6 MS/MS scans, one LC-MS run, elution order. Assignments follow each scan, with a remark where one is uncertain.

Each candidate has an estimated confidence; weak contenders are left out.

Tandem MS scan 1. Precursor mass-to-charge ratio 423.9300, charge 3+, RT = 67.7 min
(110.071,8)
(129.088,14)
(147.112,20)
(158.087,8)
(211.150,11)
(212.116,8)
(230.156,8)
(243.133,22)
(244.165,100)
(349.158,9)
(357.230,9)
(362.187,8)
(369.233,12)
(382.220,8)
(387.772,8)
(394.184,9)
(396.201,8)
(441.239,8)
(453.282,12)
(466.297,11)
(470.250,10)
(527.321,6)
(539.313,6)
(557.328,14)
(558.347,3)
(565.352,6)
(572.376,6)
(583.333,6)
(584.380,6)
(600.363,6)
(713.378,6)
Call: TKVSALLEALPK, fairly high, 90%
Formula: C58H104N14O17
Precursor error: -1.7 ppm
Bonds covered: 4 of 11
Protein: Integration host factor-like helix-two turn-helix domain-containing protein (Cgl1607, Q8NQ41)
Fragment annotation:
(110.071,8) "none"
(129.088,14) "none"
(147.112,20) "y1"
(158.087,8) "none"
(211.150,11) "none"
(212.116,8) "none"
(230.156,8) "none"
(243.133,22) "int. LE"
(244.165,100) "y2"
(349.158,9) "none"
(357.230,9) "b7^2"
(362.187,8) "none"
(369.233,12) "none"
(382.220,8) "none"
(387.772,8) "none"
(394.184,9) "none"
(396.201,8) "none"
(441.239,8) "none"
(453.282,12) "none"
(466.297,11) "none"
(470.250,10) "none"
(527.321,6) "none"
(539.313,6) "y5-18"
(557.328,14) "y5"
(558.347,3) "none"
(565.352,6) "none"
(572.376,6) "a6"
(583.333,6) "none"
(584.380,6) "none"
(600.363,6) "b6"
(713.378,6) "none"

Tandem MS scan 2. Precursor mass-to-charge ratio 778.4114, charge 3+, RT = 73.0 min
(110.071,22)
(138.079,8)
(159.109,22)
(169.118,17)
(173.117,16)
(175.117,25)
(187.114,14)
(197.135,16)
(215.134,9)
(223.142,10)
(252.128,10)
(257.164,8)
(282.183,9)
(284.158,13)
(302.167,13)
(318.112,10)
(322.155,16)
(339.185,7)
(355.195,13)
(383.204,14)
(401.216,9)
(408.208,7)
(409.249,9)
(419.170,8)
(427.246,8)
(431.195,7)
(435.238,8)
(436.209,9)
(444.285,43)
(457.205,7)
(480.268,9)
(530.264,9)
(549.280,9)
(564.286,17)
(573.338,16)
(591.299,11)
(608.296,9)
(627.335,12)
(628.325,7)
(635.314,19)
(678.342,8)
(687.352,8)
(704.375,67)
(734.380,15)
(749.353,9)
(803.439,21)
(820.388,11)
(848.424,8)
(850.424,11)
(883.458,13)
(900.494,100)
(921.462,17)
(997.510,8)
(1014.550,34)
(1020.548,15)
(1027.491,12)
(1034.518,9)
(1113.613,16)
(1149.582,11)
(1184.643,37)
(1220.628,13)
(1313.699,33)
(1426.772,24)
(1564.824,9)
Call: VSLTANPSHLEAVNPVMEGIVR, high, 99%
Formula: C101H169N29O32S
Precursor error: -3.7 ppm
Bonds covered: 11 of 21
Protein: 2-oxoglutarate dehydrogenase E1/E2 component (odhA, Q8NRC3)
Fragment annotation:
(110.071,22) "imm(H)"
(138.079,8) "none"
(159.109,22) "none"
(169.118,17) "none"
(173.117,16) "none"
(175.117,25) "y1"
(187.114,14) "none"
(197.135,16) "none"
(215.134,9) "none"
(223.142,10) "none"
(252.128,10) "none"
(257.164,8) "y2-17"
(282.183,9) "b3-18"
(284.158,13) "none"
(302.167,13) "none"
(318.112,10) "int. MEG"
(322.155,16) "none"
(339.185,7) "none"
(355.195,13) "none"
(383.204,14) "none"
(401.216,9) "none"
(408.208,7) "none"
(409.249,9) "none"
(419.170,8) "none"
(427.246,8) "none"
(431.195,7) "int. MEGI"
(435.238,8) "int. PSHL"
(436.209,9) "none"
(444.285,43) "y4"
(457.205,7) "none"
(480.268,9) "none"
(530.264,9) "none"
(549.280,9) "none"
(564.286,17) "none"
(573.338,16) "y5"
(591.299,11) "none"
(608.296,9) "none"
(627.335,12) "none"
(628.325,7) "none"
(635.314,19) "int. PSHLEA"
(678.342,8) "none"
(687.352,8) "y6-17"
(704.375,67) "y6"
(734.380,15) "none"
(749.353,9) "none"
(803.439,21) "y7"
(820.388,11) "none"
(848.424,8) "none"
(850.424,11) "none"
(883.458,13) "y8-17"
(900.494,100) "y8"
(921.462,17) "none"
(997.510,8) "y9-17"
(1014.550,34) "y9"
(1020.548,15) "b10"
(1027.491,12) "none"
(1034.518,9) "none"
(1113.613,16) "y10"
(1149.582,11) "b11"
(1184.643,37) "y11"
(1220.628,13) "b12"
(1313.699,33) "y12"
(1426.772,24) "y13"
(1564.824,9) "none"

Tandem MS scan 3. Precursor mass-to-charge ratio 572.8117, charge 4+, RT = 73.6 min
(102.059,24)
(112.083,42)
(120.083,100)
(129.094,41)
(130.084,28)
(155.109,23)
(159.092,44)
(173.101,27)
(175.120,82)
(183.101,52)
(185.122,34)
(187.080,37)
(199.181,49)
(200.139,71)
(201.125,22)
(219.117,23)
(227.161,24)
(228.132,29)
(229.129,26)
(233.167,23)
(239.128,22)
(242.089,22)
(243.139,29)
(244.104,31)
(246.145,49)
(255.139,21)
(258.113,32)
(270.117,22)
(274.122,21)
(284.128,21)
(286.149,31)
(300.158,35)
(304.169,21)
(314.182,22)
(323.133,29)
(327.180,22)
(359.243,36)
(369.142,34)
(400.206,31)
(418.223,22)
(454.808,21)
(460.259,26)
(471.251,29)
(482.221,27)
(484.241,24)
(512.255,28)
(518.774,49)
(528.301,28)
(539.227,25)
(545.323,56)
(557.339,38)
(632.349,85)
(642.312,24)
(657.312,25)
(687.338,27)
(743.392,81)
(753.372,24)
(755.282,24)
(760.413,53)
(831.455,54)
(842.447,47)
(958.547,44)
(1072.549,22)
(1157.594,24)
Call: IIEAADAVIFATDVGVKDRER, low, 50%
Fragment annotation:
(102.059,24) "none"
(112.083,42) "none"
(120.083,100) "imm(F)"
(129.094,41) "none"
(130.084,28) "none"
(155.109,23) "none"
(159.092,44) "none"
(173.101,27) "none"
(175.120,82) "y1"
(183.101,52) "none"
(185.122,34) "none"
(187.080,37) "none"
(199.181,49) "a2"
(200.139,71) "none"
(201.125,22) "none"
(219.117,23) "none"
(227.161,24) "none"
(228.132,29) "none"
(229.129,26) "none"
(233.167,23) "none"
(239.128,22) "none"
(242.089,22) "none"
(243.139,29) "none"
(244.104,31) "none"
(246.145,49) "none"
(255.139,21) "none"
(258.113,32) "none"
(270.117,22) "none"
(274.122,21) "none"
(284.128,21) "none"
(286.149,31) "y2-18"
(300.158,35) "none"
(304.169,21) "none"
(314.182,22) "none"
(323.133,29) "none"
(327.180,22) "none"
(359.243,36) "none"
(369.142,34) "none"
(400.206,31) "none"
(418.223,22) "none"
(454.808,21) "none"
(460.259,26) "y3"
(471.251,29) "none"
(482.221,27) "none"
(484.241,24) "none"
(512.255,28) "none"
(518.774,49) "none"
(528.301,28) "none"
(539.227,25) "none"
(545.323,56) "none"
(557.339,38) "none"
(632.349,85) "none"
(642.312,24) "none"
(657.312,25) "none"
(687.338,27) "none"
(743.392,81) "none"
(753.372,24) "none"
(755.282,24) "none"
(760.413,53) "none"
(831.455,54) "none"
(842.447,47) "y7-17"
(958.547,44) "y8"
(1072.549,22) "none"
(1157.594,24) "y10-17"
Likely also present: NLGDAGDELAQSWIAR, 3+, precursor 572.62. Ions: b2 228.132, y3 359.243, y4 545.323, y5 632.349, y6 760.413

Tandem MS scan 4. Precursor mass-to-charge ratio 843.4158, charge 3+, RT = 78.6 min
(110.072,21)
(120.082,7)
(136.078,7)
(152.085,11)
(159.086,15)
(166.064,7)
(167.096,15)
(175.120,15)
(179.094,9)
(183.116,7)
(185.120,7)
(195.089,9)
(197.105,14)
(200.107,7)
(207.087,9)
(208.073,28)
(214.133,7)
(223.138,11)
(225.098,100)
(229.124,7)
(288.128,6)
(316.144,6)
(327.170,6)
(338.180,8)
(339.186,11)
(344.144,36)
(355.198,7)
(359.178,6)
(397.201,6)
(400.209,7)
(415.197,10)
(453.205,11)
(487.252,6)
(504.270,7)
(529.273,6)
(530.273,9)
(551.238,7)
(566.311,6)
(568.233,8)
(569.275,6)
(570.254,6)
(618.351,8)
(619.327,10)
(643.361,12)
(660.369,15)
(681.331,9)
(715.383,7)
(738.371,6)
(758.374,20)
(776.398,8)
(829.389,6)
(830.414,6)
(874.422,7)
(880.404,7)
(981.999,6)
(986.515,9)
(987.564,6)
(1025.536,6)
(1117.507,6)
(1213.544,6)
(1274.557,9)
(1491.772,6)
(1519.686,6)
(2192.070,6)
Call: SHIDDLAQLGTSTWLDDLSRER, fairly high, 90%
Formula: C107H170N32O39
Precursor error: -1.9 ppm
Bonds covered: 8 of 21
Protein: Transaldolase (tal, Q8NQ64)
Fragment annotation:
(110.072,21) "imm(H)"
(120.082,7) "none"
(136.078,7) "none"
(152.085,11) "none"
(159.086,15) "none"
(166.064,7) "none"
(167.096,15) "none"
(175.120,15) "y1"
(179.094,9) "none"
(183.116,7) "none"
(185.120,7) "none"
(195.089,9) "none"
(197.105,14) "a2"
(200.107,7) "none"
(207.087,9) "b2-18"
(208.073,28) "none"
(214.133,7) "none"
(223.138,11) "none"
(225.098,100) "b2"
(229.124,7) "none"
(288.128,6) "none"
(316.144,6) "none"
(327.170,6) "none"
(338.180,8) "b3"
(339.186,11) "none"
(344.144,36) "int. IDD"
(355.198,7) "none"
(359.178,6) "none"
(397.201,6) "none"
(400.209,7) "none"
(415.197,10) "int. WLD"
(453.205,11) "b4"
(487.252,6) "none"
(504.270,7) "none"
(529.273,6) "y4-18"
(530.273,9) "y4-17"
(551.238,7) "none"
(566.311,6) "none"
(568.233,8) "b5"
(569.275,6) "none"
(570.254,6) "none"
(618.351,8) "none"
(619.327,10) "none"
(643.361,12) "y5-17"
(660.369,15) "y5"
(681.331,9) "b6"
(715.383,7) "none"
(738.371,6) "none"
(758.374,20) "y6-17"
(776.398,8) "none"
(829.389,6) "none"
(830.414,6) "none"
(874.422,7) "none"
(880.404,7) "b8"
(981.999,6) "none"
(986.515,9) "none"
(987.564,6) "none"
(1025.536,6) "none"
(1117.507,6) "none"
(1213.544,6) "none"
(1274.557,9) "none"
(1491.772,6) "none"
(1519.686,6) "none"
(2192.070,6) "none"

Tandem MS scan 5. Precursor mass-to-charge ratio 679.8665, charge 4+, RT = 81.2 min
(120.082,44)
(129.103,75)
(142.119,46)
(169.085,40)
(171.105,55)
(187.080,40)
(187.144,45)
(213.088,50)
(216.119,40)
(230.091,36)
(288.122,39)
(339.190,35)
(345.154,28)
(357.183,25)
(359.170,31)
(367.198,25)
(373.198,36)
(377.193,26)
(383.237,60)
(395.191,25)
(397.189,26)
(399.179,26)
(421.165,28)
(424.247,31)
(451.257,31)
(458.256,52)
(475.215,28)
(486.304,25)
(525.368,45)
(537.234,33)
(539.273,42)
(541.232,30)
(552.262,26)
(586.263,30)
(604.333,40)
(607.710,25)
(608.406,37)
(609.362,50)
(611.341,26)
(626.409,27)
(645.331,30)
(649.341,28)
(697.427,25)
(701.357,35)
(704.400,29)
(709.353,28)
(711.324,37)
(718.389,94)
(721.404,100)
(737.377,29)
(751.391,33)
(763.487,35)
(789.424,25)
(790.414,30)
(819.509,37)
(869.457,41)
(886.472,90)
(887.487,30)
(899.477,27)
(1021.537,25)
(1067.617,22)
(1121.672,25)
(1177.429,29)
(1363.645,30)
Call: LTEGLDATVLVKLESFNPANSVKDR, very low, 30%; or LTEGLDATVLVKIESFNPANSVKDR, very low, 30%
Mass alone cannot separate the I and L versions.
Fragment annotation under the best match:
(120.082,44) "imm(F)"
(129.103,75) "none"
(142.119,46) "none"
(169.085,40) "none"
(171.105,55) "none"
(187.080,40) "none"
(187.144,45) "a2"
(213.088,50) "none"
(216.119,40) "none"
(230.091,36) "none"
(288.122,39) "none"
(339.190,35) "none"
(345.154,28) "none"
(357.183,25) "none"
(359.170,31) "none"
(367.198,25) "none"
(373.198,36) "none"
(377.193,26) "none"
(383.237,60) "none"
(395.191,25) "none"
(397.189,26) "none"
(399.179,26) "none"
(421.165,28) "none"
(424.247,31) "none"
(451.257,31) "none"
(458.256,52) "none"
(475.215,28) "none"
(486.304,25) "none"
(525.368,45) "none"
(537.234,33) "none"
(539.273,42) "none"
(541.232,30) "none"
(552.262,26) "none"
(586.263,30) "none"
(604.333,40) "y5"
(607.710,25) "none"
(608.406,37) "none"
(609.362,50) "none"
(611.341,26) "none"
(626.409,27) "none"
(645.331,30) "none"
(649.341,28) "none"
(697.427,25) "none"
(701.357,35) "y6-17"
(704.400,29) "none"
(709.353,28) "none"
(711.324,37) "none"
(718.389,94) "y6"
(721.404,100) "none"
(737.377,29) "none"
(751.391,33) "none"
(763.487,35) "none"
(789.424,25) "y7"
(790.414,30) "none"
(819.509,37) "none"
(869.457,41) "y8-17"
(886.472,90) "y8"
(887.487,30) "none"
(899.477,27) "none"
(1021.537,25) "none"
(1067.617,22) "none"
(1121.672,25) "none"
(1177.429,29) "none"
(1363.645,30) "y12"

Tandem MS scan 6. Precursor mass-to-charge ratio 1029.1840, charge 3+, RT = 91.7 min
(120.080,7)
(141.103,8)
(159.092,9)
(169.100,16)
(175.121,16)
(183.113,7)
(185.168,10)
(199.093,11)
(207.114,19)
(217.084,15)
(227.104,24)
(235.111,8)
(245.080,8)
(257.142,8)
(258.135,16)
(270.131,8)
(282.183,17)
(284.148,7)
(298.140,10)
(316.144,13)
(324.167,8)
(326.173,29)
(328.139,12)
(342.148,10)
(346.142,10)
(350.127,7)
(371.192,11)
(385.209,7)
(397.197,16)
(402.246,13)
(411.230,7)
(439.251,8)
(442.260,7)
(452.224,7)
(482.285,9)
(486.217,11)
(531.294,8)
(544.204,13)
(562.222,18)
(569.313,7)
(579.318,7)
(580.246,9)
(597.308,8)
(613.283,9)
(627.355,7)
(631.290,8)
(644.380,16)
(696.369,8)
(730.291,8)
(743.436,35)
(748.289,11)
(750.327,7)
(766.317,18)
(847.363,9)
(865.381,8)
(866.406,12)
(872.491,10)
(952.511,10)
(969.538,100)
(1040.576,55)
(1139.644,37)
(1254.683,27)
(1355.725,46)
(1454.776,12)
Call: SFDTEWVQIDEPALVTDVAPEVLEQVR, high, 99%
Formula: C138H213N33O47
Precursor error: +0.3 ppm
Bonds covered: 15 of 26
Protein: 5-methyltetrahydropteroyltriglutamate--homocysteine methyltransferase (metE, Q8NRB3)
Fragment annotation:
(120.080,7) "imm(F)"
(141.103,8) "int. PA-28"
(159.092,9) "imm(W)"
(169.100,16) "int. PA"
(175.121,16) "y1"
(183.113,7) "none"
(185.168,10) "none"
(199.093,11) "none"
(207.114,19) "a2"
(217.084,15) "int. DT"
(227.104,24) "int. EP"
(235.111,8) "b2"
(245.080,8) "int. DE"
(257.142,8) "y4-18^2"
(258.135,16) "none"
(270.131,8) "none"
(282.183,17) "int. PAL"
(284.148,7) "none"
(298.140,10) "int. EPA"
(316.144,13) "none"
(324.167,8) "none"
(326.173,29) "int. PEV"
(328.139,12) "none"
(342.148,10) "none"
(346.142,10) "none"
(350.127,7) "none"
(371.192,11) "none"
(385.209,7) "none"
(397.197,16) "none"
(402.246,13) "y3"
(411.230,7) "int. EPAL"
(439.251,8) "none"
(442.260,7) "none"
(452.224,7) "none"
(482.285,9) "none"
(486.217,11) "none"
(531.294,8) "y4"
(544.204,13) "none"
(562.222,18) "b5-18"
(569.313,7) "none"
(579.318,7) "none"
(580.246,9) "none"
(597.308,8) "none"
(613.283,9) "none"
(627.355,7) "y5-17"
(631.290,8) "none"
(644.380,16) "y5"
(696.369,8) "none"
(730.291,8) "none"
(743.436,35) "y6"
(748.289,11) "b6-18"
(750.327,7) "none"
(766.317,18) "b6"
(847.363,9) "b7-18"
(865.381,8) "b7"
(866.406,12) "none"
(872.491,10) "y7"
(952.511,10) "y8-17"
(969.538,100) "y8"
(1040.576,55) "y9"
(1139.644,37) "y10"
(1254.683,27) "y11"
(1355.725,46) "y12"
(1454.776,12) "y13"

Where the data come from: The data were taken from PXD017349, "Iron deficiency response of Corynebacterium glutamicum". Organism(s): Corynebacterium glutamicum ATCC 13032. Sample details: strain: ATCC 13032; genotype: wild type; material: cells; medium: glucose minimal medium; time: late exponential phase; treatment: regular iron; dose: 36 µM iron. The digest was prepared with trypsin. Mass spectrometer used: TripleTOF 6600.